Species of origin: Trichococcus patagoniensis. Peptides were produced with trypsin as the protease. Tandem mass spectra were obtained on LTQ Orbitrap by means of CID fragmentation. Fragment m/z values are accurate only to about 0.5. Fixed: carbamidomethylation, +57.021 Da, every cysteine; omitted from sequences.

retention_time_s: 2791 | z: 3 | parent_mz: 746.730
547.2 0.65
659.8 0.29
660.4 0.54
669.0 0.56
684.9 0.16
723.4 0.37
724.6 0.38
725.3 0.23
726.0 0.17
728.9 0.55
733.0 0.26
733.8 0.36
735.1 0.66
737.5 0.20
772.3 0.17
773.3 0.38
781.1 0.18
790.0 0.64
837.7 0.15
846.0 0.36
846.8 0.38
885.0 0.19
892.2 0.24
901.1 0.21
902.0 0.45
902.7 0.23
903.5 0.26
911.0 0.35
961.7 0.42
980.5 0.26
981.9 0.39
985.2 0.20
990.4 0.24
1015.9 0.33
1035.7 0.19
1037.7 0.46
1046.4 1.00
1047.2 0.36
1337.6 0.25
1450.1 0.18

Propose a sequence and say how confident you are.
{"KAPTFDQLSSNFEILETGIK": 0.99}

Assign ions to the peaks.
{"547.2": "y5", "659.8": "b12-H2O++", "660.4": "y6", "669.0": "b12++", "726.0": "y13++", "733.8": "b13++", "773.3": "y7", "790.0": "y14++ or b14++", "846.8": "b15++", "902.7": "y8 or b16-NH3++", "911.0": "b16++", "961.7": "b17++", "990.4": "b18++", "1037.7": "b19-H2O++", "1046.4": "b19++", "1337.6": "y12"}

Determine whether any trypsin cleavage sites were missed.
The chain stayed uncut after K1, which makes 1.

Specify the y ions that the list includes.
y5, y6, y7, y12 and y13.

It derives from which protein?
ATP synthase subunit beta (atpD, A0A2T5IN88), residues 123 to 142.